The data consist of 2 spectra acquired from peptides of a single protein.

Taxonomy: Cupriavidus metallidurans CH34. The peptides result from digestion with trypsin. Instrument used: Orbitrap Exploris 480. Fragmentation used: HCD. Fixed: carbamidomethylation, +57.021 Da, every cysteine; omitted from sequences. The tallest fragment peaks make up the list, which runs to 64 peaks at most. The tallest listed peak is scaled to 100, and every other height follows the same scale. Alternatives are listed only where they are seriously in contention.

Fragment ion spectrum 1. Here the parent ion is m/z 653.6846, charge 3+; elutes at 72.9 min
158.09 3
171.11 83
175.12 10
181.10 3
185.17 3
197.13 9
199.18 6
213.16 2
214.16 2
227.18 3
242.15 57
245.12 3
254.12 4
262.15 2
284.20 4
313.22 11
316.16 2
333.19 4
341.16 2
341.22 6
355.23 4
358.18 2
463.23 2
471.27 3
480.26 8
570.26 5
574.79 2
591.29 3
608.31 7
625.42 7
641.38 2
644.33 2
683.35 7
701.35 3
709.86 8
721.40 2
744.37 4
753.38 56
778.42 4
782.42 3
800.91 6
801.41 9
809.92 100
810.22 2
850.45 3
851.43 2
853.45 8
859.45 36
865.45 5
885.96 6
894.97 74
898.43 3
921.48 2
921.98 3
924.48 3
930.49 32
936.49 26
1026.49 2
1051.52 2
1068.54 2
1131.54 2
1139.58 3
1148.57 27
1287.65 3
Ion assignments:
- y(1)-NH3, 158.09
- b(2), 171.11
- y(1), 175.12
- VL-CO internal, 185.17
- VL internal, 213.16
- a(3), 214.16
- b(3), 242.15
- y(2)-NH3, 245.12
- y(2), 262.15
- AVL internal, 284.20
- a(4), 313.22
- y(3)-NH3, 316.16
- y(3), 333.19
- b(4), 341.22
- AAVL internal, 355.23
- SNR internal, 358.18
- y(4)-NH3, 463.23
- LSNR internal, 471.27
- y(4), 480.26
- y(11) 2+, 574.79
- y(5)-NH3, 591.29
- y(5), 608.31
- y(12)-NH3 2+, 644.33
- y(13)-NH3 2+, 701.35
- y(13) 2+, 709.86
- y(6), 721.40
- y(14)-H2O 2+, 744.37
- y(14) 2+, 753.38
- y(7), 778.42
- y(15)-H2O 2+, 800.91
- y(15)-NH3 2+, 801.41
- y(15) 2+, 809.92
- y(16)-H2O 2+, 850.45
- y(16) 2+, 859.45
- y(8), 865.45
- y(17)-H2O 2+, 885.96
- y(17) 2+, 894.97
- y(18)-H2O 2+, 921.48
- y(18)-NH3 2+, 921.98
- y(18) 2+, 930.49
- y(9), 936.49
- y(10), 1051.52
- y(11)-NH3, 1131.54
- y(11), 1148.57
- y(12)-NH3, 1287.65
Sequences that fit:
* VAAVLSNRPDASGLQFASR 99%

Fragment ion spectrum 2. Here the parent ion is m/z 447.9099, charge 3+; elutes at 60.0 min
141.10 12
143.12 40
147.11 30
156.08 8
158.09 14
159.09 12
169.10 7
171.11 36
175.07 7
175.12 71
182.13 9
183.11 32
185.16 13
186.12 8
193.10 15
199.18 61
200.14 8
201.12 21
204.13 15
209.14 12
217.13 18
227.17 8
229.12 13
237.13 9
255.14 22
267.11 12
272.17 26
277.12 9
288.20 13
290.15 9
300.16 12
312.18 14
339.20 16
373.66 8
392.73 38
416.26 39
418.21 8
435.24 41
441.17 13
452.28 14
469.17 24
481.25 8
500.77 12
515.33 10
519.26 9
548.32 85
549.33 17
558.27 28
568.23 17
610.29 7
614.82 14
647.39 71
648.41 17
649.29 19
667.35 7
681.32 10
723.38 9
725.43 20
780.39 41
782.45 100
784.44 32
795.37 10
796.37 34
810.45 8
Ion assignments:
- y(1)-NH3, 158.09
- y(1), 175.12
- a(2), 199.18
- b(2), 227.17
- y(2)-NH3, 255.14
- y(2), 272.17
- y(6) 2+, 392.73
- y(3)-NH3, 418.21
- y(3), 435.24
- DSEH internal, 469.17
- y(8) 2+, 500.77
- y(4), 548.32
- b(5), 558.27
- y(10) 2+, 614.82
- y(5), 647.39
- y(6), 784.44
Sequences that fit:
* LLDSEHVIYPR 99%

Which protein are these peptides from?
Phosphoribosylglycinamide formyltransferase (purN, Q1LJC5).

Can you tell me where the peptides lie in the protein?
VAAVLSNRPDASGLQFASR (31-49), LLDSEHVIYPR (170-180).

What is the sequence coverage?
The protein has 220 residues and they cover 30 of them (14%).